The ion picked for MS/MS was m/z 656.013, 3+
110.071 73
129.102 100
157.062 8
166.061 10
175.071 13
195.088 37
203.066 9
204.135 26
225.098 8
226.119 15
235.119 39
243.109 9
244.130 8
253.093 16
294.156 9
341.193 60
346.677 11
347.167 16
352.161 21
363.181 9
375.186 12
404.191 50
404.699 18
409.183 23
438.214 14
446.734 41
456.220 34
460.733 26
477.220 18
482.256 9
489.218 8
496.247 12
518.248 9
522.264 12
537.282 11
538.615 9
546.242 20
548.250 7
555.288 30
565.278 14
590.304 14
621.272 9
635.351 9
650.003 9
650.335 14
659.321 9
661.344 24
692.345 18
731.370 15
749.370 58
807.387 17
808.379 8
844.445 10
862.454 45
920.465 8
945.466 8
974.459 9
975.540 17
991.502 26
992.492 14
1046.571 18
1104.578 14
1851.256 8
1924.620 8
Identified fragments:
y2+ 204.14
y3+ 341.19
y4+ 456.22
y5+ 555.29
y6+ 692.35
y6++ 346.68
y7+ 749.37
y7++ 375.19
y8+ 862.45
y9+ 975.54
y10+ 1046.57
b2+ 203.07
b5+ 565.28
b6++ 347.17
b7+ 807.39
b7++ 404.19
b8+ 920.47
b8++ 460.73
b9+ 991.50
b9++ 496.25
b10+ 1104.58
y1-H2O+ 129.10
y4-H2O+ 438.21
y5-H2O+ 537.28
y7-H2O+ 731.37
y8-H2O+ 844.45
b5-NH3+ 548.25
b9-NH3+ 974.46
a2+ 175.07
precursor-H2O+++ 650.00
precursor-NH3+++ 650.34
internal GH 195.09
internal DH-CO 225.10
internal PH 235.12
internal QN 243.11
internal DK 244.13
internal DH 253.09
internal GHV 294.16
internal HVD 352.16
internal PHQ 363.18
internal GHVD 409.18
internal PHQN 477.22
internal HVDH 489.22
internal PHQNL 590.30
internal PHQNLA 661.34
imm(H) 110.07
What it could be:
  SDKPHQNLAIIGHVDHGK (prob. 99%)
Modifications: none | Formula: C85H136N28O26 | Intensity explained: 82% | Bond coverage: 13 of 17 | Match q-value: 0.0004 | Neutral mass: 1965.017 Da | Residues the ladder does not order: S1-D2, K3-H5, G17-K18

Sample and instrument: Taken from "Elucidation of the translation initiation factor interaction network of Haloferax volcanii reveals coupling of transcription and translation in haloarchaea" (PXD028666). Sample from Haloferax volcanii. Sample conditions: material: cytoplasmic extract, nickel affinity eluate; extract: His6-tag co-affinity isolation, tryptic digest. Enzyme: trypsin. Note that the data were acquired on LTQ Orbitrap Velos with HCD fragmentation.